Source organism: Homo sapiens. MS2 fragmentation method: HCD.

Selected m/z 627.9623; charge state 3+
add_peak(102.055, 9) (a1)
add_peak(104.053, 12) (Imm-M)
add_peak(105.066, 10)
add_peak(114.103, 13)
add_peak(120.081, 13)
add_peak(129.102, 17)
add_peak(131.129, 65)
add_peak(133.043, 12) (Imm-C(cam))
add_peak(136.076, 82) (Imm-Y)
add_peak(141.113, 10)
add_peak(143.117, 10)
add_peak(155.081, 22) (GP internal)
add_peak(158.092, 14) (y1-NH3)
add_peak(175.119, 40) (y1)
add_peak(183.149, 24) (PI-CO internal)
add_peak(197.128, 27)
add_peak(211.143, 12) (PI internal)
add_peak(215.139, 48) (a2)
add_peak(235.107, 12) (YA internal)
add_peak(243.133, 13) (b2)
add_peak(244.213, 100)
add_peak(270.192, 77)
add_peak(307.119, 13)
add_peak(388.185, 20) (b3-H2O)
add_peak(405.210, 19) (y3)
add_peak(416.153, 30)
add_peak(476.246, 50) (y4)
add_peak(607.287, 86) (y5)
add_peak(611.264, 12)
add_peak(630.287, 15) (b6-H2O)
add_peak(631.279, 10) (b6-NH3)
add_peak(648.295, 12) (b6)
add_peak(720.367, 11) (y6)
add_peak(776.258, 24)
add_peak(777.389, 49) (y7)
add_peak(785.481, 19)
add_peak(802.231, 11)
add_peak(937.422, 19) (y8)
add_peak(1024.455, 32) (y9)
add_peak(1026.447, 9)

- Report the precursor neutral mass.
  With 1.00728 as the proton mass, (m/z − 1.00728) × 3 = 1880.865 Da.

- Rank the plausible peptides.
  EIYANGPISC[+57.0215]GIMATER
Confidence in the match: 90%

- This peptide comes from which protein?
  Cathepsin Z (CTSZ, Q9UBR2), residues 205 to 221.

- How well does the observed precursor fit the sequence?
  Referenced to the computed m/z of 627.9660, the error is -5.8 ppm.

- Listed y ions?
  y1, y3, y4, y5, y6, y7, y8 and y9.

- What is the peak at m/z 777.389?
  m/z 777.389: y7, the last 7 residues (GIMATER), charge 1+.